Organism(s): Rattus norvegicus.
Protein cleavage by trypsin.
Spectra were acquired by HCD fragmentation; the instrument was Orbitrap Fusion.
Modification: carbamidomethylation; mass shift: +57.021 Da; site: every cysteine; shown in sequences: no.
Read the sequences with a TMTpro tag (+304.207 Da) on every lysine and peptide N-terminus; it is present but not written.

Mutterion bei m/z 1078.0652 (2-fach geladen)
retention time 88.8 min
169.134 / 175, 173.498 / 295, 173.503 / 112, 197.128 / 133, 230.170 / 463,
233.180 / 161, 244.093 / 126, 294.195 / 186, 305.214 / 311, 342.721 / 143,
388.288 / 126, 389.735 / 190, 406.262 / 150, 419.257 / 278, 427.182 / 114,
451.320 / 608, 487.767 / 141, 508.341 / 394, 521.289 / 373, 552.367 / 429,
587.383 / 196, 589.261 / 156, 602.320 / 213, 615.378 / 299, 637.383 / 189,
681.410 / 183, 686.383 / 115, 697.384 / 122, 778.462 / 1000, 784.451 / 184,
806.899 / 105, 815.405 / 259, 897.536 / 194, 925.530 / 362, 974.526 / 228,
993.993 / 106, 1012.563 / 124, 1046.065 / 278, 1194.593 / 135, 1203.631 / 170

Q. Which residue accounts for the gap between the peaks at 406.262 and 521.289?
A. Spacing 115.027 -> aspartate (D), residue mass 115.027.

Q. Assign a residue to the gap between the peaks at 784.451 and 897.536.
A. Taking the difference yields 113.085, in agreement with leucine or isoleucine (L/I), residue mass 113.084.

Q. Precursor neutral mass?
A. By the relation M = (m/z − 1.00728) × 2, M is 2154.116 Da.

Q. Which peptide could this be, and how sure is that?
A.
1. TDM[Oxidation]FQTVDLFEGK 99%

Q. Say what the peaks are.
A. y1 = 451.320 | y2 = 508.341 | y3 = 637.383 | y4 = 784.451 | y5 = 897.536 | y6 = 1012.563 | b1 = 406.262 | b2 = 521.289 | b8-CH4SO = 1194.593 | prec-CH4SO²⁺ = 1046.065 | intact tag = 305.214

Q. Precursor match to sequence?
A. Calculation gives m/z 1078.0655, hence an error of -0.3 ppm.

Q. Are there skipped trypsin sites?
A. No missed cleavages.

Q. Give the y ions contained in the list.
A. y1, y2, y3, y4, y5 and y6.

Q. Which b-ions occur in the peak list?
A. b1 and b2.